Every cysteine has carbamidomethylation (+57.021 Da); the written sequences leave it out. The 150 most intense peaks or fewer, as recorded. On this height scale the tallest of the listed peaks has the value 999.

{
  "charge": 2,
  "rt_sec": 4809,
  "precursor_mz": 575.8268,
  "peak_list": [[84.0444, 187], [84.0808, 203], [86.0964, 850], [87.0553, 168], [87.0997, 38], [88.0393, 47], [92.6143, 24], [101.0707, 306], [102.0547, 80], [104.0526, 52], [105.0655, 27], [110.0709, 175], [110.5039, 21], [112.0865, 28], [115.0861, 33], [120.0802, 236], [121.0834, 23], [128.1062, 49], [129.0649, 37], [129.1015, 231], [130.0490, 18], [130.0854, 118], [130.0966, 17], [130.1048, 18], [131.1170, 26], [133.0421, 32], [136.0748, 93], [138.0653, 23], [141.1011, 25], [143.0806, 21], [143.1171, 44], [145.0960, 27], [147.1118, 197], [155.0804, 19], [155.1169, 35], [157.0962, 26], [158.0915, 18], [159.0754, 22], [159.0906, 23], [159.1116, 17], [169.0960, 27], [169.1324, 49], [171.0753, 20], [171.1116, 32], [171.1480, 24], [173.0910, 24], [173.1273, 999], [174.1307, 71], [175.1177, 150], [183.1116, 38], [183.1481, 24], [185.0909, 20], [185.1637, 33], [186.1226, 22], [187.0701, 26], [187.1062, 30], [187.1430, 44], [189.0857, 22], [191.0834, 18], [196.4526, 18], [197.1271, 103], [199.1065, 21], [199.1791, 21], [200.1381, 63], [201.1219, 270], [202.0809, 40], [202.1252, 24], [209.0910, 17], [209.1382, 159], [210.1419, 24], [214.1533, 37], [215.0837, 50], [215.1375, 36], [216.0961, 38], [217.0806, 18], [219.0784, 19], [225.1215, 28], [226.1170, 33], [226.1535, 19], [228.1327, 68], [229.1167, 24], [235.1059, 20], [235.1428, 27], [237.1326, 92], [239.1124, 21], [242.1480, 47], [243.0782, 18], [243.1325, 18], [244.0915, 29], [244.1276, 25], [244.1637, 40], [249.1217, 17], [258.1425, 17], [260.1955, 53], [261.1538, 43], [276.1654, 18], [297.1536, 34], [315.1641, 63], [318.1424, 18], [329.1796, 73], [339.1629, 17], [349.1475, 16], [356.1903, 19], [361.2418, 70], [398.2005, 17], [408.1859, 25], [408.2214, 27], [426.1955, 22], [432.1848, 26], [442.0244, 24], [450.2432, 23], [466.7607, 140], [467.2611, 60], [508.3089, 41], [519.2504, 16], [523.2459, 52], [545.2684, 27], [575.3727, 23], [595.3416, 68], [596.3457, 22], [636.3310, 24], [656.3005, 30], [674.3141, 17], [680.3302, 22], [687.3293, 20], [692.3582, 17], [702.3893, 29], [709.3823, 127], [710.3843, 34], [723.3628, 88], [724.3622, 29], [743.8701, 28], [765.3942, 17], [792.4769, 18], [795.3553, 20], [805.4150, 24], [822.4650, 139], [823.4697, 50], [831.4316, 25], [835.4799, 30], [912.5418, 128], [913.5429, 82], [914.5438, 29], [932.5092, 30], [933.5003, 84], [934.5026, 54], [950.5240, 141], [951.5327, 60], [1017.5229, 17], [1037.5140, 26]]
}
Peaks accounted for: 147.1118 y1 | 260.1955 y2 | 361.2418 y3 | 508.3089 y4 | 595.3416 y5 | 709.3823 y6 | 822.4650 y7 | 950.5240 y8 | 201.1219 b2 | 329.1796 b3 | 129.1015 y1-18 | 130.0854 y1-17 | 692.3582 y6-17 | 932.5092 y8-18 | 933.5003 y8-17 | 466.7607 y8-18^2+ | 183.1116 b2-18 | 173.1273 a2 | 187.1430 int TI-28 | 197.1271 int TI-18 | 200.1381 int VQ-28 | 202.0809 int NS | 214.1533 int QL-28 | 215.1375 int TI | 228.1327 int VQ | 235.1059 int SF | 242.1480 int QL | 249.1217 int FT | 349.1475 int NSF | 356.1903 int QLN | 84.0444 immonium Q-17 | 84.0808 immonium K-17 | 86.0964 immonium L/I | 87.0553 immonium N | 101.0707 immonium Q | 120.0802 immonium F | 87.0997 immonium L/I M+1 | 121.0834 immonium F M+1 | 174.1307 a2 M+1 | 202.1252 b2 M+1 | 467.2611 y8-18^2+ M+1 | 596.3457 y5 M+1 | 710.3843 y6 M+1 | 823.4697 y7 M+1 | 934.5026 y8-17 M+1 | 951.5327 y8 M+1
Candidates:
1) TVQLNSFTIK [0.99]
Elemental formula: C52H87N13O16; Calculated mass: 1149.6394 Da; Intensity explained: 62%; Bonds covered: 8 of 9; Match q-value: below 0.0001; From protein: Ras-related protein Rab-25 (RAB25, A0A671W2J7); Location: 51-60; Neutral mass: 1149.639 Da; Order not shown by the fragments: T1-V2
Further peaks fit a co-eluting peptide: LSNLSIDFNK (2+, m/z 575.81): 261.1538 y2 | 315.1641 b3 | 408.2214 y3 | 523.2459 y4 | 636.3310 y5 | 723.3628 y6 | 1037.5140 y9

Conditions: The sample under study is from Sparus aurata. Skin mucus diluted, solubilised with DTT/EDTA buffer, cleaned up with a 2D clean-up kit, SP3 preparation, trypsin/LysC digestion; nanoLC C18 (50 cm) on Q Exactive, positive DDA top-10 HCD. Recorded for this sample: material: skin mucus; treatment: repeated net-handling. The digesting enzyme was trypsin. The mass spectrometer used for acquisition was Q Exactive.